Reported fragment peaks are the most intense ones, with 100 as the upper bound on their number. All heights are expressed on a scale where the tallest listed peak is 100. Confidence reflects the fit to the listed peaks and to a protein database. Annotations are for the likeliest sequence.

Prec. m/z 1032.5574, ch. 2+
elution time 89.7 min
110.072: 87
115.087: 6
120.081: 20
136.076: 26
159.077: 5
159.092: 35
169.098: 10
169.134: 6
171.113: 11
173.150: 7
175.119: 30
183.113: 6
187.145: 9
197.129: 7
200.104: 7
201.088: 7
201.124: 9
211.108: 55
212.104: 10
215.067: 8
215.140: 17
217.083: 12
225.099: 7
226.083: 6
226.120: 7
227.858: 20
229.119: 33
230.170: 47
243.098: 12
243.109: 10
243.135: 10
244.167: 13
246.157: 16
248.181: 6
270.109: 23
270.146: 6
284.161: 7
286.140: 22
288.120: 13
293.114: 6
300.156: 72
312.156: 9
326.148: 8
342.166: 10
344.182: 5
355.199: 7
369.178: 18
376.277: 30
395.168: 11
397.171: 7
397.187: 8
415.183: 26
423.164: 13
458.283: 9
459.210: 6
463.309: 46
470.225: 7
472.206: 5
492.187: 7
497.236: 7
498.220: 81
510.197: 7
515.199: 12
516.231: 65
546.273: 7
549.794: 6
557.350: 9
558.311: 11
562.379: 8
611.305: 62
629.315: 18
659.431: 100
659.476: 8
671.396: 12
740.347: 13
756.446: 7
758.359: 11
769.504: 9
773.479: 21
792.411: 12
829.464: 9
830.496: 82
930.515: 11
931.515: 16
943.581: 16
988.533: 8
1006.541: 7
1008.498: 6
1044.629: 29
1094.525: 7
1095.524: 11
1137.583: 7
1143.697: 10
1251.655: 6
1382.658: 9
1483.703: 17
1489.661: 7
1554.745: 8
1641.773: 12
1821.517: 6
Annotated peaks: 376.277 (y1 +K[TMT6plex]); 463.309 (y2 +S); 562.379 (y3 +V); 659.431 (y4 +P); 773.479 (y5 +N); 830.496 (y6 +G); 943.581 (y7 +L); 1044.629 (y8 +T); 1143.697 (y9 +V); 229.119 (b2 +[Acetyl]-SV); 300.156 (b3 +A); 415.183 (b4 +D); 516.231 (b5 +T); 629.315 (b6 +I); 758.359 (b7 +E); 756.446 (y5-NH3); 211.108 (b2-H2O); 397.171 (b4-H2O); 498.220 (b5-H2O); 611.305 (b6-H2O); 740.347 (b7-H2O); 201.124 (a2); 169.134 (int. PV-CO); 171.113 (int. VA); 187.145 (int. TI-CO); 197.129 (int. PV); 212.104 (int. NP); 215.140 (int. TI); 217.083 (int. DT); 243.135 (int. IE); 270.109 (int. ADT-H2O); 284.161 (int. PVS); 286.140 (int. VAD); 288.120 (int. ADT); 293.114 (int. EY); 344.182 (int. TIE); 459.210 (int. DTIE); 136.076 (immonium Y); 230.170 (tag ion)
Leading candidate: [Acetyl]-SVADTIEYVTLGNPVSK[TMT6plex] - 99%
Theoretical neutral mass: 2063.0989 Da; Mass error: +0.6 ppm; Explained intensity: 60%; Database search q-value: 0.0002; Precursor neutral mass: 2063.100 Da; Residues the ladder does not order: S1-V2

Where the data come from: The sample comes from Drosophila melanogaster. Conditions of this sample: extract: iPOND streptavidin pull-down of EdU-labelled nascent chromatin; multiplexed conditions: EdU pulse and thymidine chase replicates. The protease used was trypsin. Peptide fragmentation: HCD.